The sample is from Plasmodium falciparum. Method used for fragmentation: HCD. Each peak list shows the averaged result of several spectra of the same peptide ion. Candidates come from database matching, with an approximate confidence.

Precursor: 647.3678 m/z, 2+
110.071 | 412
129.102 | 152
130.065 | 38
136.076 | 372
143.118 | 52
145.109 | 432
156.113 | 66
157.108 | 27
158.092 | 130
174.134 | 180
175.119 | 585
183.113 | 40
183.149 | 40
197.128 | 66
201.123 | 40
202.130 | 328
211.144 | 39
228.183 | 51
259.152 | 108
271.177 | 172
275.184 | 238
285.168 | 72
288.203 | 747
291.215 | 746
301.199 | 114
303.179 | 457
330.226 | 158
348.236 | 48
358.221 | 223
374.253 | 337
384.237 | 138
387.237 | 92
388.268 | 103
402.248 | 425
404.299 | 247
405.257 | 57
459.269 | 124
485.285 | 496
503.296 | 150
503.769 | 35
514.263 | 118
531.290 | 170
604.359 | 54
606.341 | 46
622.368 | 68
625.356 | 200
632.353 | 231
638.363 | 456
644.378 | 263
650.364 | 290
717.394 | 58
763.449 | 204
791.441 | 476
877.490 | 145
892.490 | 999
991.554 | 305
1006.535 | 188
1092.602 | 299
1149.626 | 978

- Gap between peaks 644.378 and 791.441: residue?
  It works out to 147.063, which fits phenylalanine (F) (residue mass 147.068).

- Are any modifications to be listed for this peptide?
  Yes, it carries an iTRAQ 4-plex tag on the N-terminus.

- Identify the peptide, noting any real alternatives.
  #1 [iTRAQ4plex]-GTVTFLNELR [0.99]

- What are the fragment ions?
  892.490 [y7]; 288.203 [y2]; 175.119 [y1]; 485.285 [b4-H2O]; 791.441 [y6]; 303.179 [b2]; 638.363 [precursor-H2O++]; 145.109 [tag ion]; 402.248 [b3]; 374.253 [a3]; 202.130 [b1]; 991.554 [y8]; 1092.602 [y9]; 650.364 [b5]; 644.378 [y5]; 275.184 [a2]; 632.353 [b5-H2O]; 763.449 [b6]; 1006.535 [b8]; 174.134 [a1]; 271.177 [y2-NH3]; 531.290 [y4]; 503.296 [b4]; 877.490 [b7]; 384.237 [b3-H2O]; 158.092 [y1-NH3]; 514.263 [y4-NH3]; 285.168 [b2-H2O]; 622.368 [a5]; 183.113 [internal TV-H2O]; 201.123 [internal TV]; 157.108 [y1-H2O]

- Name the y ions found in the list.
  y1, y2, y4, y5, y6, y7, y8 and y9.

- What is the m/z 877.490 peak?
  The peak at m/z 877.490 is b7: the first 7 residues (GTVTFLN), charge 1+.

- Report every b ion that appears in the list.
  b1, b2, b3, b4, b5, b6, b7 and b8.